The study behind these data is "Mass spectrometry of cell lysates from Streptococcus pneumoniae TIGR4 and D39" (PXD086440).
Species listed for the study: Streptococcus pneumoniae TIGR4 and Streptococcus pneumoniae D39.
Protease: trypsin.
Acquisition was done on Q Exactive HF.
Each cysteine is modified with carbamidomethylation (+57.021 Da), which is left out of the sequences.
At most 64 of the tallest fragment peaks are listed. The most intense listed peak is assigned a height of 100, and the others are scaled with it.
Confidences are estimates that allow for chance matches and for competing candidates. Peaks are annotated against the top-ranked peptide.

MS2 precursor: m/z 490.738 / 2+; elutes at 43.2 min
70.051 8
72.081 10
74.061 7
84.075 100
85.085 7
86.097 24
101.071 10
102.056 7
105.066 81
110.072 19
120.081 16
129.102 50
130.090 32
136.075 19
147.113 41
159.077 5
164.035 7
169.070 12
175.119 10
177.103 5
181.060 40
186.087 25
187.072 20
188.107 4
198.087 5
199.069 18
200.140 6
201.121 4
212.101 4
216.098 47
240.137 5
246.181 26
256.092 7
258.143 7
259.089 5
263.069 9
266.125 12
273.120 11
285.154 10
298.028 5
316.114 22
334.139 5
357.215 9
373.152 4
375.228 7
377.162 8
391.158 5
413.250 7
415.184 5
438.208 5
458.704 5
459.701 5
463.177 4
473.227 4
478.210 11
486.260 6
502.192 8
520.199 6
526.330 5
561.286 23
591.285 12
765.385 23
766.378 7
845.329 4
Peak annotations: 147.113 -> y1, 246.181 -> y2, 375.228 -> y3, 561.286 -> y5, 765.385 -> y7, 216.098 -> b2, 273.120 -> b3, 129.102 -> y1-H2O, 357.215 -> y3-H2O, 486.260 -> y4-H2O, 438.208 -> y8-H2O 2+, 198.087 -> b2-H2O, 199.069 -> b2-NH3, 256.092 -> b3-NH3, 316.114 -> GEE internal, 334.139 -> FGE internal, 415.184 -> GEEV internal, 72.081 -> imm. V, 101.071 -> imm. Q, 102.056 -> imm. E, 120.081 -> imm. F
Putative IDs:
1. SQGFGEEVK: 99%
Formula: C42H65N11O16
Monoisotopic mass: 979.4611 Da
Intensity explained: 38%
Cleavages seen: 6 of 8
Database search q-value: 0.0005
Protein match: Glutamyl-tRNA(Gln) amidotransferase subunit A (gatA, Q04M41)
Residues: 346-354
Species: Streptococcus pneumoniae
Order not fixed by the main ion series: S1-Q2, G5-E6